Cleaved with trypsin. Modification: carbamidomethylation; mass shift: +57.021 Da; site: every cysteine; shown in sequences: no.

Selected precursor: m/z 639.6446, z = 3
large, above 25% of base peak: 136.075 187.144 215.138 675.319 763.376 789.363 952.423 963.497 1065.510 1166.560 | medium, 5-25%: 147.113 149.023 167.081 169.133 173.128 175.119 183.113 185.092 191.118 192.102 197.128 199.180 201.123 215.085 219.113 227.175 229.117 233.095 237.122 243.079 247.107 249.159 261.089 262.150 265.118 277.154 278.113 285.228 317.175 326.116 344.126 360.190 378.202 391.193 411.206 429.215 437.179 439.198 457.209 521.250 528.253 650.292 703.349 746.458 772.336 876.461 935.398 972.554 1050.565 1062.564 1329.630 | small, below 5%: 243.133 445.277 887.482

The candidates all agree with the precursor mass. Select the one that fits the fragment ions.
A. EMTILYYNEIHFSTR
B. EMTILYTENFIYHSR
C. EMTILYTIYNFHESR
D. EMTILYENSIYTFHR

The answer is C, EMTILYTIYNFHESR. b and y ions matched in the spectrum: 4 for A, 6 for B, 11 for C and 4 for D.

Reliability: confident
Assignments:
imm(Y) 136.075
y(1) 175.119
internal TI-28 187.144
internal TI-18 197.128
internal IL-28 199.180
internal TI 215.138
internal IL 227.175
a(2) 233.095
internal YT-28 237.122
b(2)-18 243.079
internal YT-18 247.107
internal LY-28 249.159
b(2) 261.089
y(2) 262.150
internal YT 265.118
internal LY 277.154
internal YN 278.113
b(3)-18 344.126
internal LYT-18 360.190
internal LYT 378.202
y(3) 391.193
b(4)-18 457.209
y(4) 528.253
y(5) 675.319
y(6)-17 772.336
y(6) 789.363
y(7)-17 935.398
y(7) 952.423
y(8) 1065.510
y(9) 1166.560
y(10) 1329.630